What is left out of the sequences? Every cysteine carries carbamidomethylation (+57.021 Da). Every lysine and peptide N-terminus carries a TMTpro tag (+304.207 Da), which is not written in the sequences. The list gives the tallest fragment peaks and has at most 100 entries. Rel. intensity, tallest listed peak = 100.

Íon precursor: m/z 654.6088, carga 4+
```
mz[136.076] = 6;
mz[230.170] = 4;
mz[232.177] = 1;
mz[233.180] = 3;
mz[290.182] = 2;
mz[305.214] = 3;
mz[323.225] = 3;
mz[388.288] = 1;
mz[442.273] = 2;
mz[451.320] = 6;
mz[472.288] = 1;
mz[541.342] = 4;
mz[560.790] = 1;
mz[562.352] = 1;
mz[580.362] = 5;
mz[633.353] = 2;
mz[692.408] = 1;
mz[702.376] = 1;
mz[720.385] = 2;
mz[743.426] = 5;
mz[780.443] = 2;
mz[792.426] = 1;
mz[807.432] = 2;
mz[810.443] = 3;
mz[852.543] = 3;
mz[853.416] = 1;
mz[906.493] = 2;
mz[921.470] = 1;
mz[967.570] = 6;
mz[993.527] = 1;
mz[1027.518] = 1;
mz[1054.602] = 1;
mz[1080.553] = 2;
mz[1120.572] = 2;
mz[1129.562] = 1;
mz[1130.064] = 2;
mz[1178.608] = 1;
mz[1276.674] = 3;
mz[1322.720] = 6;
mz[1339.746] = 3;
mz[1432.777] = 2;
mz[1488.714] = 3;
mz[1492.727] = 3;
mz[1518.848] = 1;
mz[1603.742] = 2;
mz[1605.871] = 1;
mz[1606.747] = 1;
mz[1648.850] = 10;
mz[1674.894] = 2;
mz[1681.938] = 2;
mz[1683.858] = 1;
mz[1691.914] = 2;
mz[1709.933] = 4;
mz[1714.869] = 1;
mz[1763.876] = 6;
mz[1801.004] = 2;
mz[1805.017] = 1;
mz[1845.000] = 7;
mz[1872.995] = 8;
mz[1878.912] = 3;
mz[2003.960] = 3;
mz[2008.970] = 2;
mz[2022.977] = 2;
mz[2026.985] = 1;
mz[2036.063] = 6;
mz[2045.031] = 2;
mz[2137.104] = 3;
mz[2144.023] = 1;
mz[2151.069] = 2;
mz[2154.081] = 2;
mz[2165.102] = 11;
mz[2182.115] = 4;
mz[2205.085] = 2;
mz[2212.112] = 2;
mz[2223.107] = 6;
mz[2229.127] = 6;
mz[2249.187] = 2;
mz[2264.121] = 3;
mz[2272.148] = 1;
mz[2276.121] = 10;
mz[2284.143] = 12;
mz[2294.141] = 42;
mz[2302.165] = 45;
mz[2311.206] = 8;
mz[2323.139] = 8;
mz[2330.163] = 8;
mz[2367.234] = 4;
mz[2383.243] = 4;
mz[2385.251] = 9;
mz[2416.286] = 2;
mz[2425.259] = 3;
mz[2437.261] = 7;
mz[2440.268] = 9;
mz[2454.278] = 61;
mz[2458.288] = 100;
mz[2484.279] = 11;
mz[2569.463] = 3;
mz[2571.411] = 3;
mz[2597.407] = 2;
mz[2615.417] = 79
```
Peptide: KDDSERPVSSYYEK
Match confidence: very high
Monoisotopic mass: 2614.4060 Da | Error: +0.0 ppm | Intensity explained: 31% | Cleavages seen: 12 of 13 | Stretches of unproven order: P7-V8
Ion assignments: y1 = 451.320; y2 = 580.362; y3 = 743.426; y4 = 906.493; y5 = 993.527; y6 = 1080.553; y8 = 1276.674; y9 = 1432.777; y11 = 1648.850; y12 = 1763.876; y13 = 1878.912; b2 = 852.543; b3 = 967.570; b4 = 1054.602; b6 = 1339.746; b10 = 1709.933; b11 = 1872.995; b12 = 2036.063; b13 = 2165.102; y2-H2O = 562.352; b6-NH3 = 1322.720; b8-NH3 = 1518.848; b9-NH3 = 1605.871; b10-H2O = 1691.914; a10 = 1681.938; a11 = 1845.000; a13 = 2137.104; p = 2615.417; imm. Y = 136.076; whole tag = 305.214

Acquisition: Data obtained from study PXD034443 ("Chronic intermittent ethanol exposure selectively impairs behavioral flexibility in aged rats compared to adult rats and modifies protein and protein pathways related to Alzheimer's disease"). The material is from Rattus norvegicus. Recorded for this sample: material: hippocampus; time: aged (70 weeks old at start); tmt mix: ethanol gavage and water gavage rats; fraction: 1. Enzyme used for proteolysis: trypsin. The instrument used was Q Exactive HF.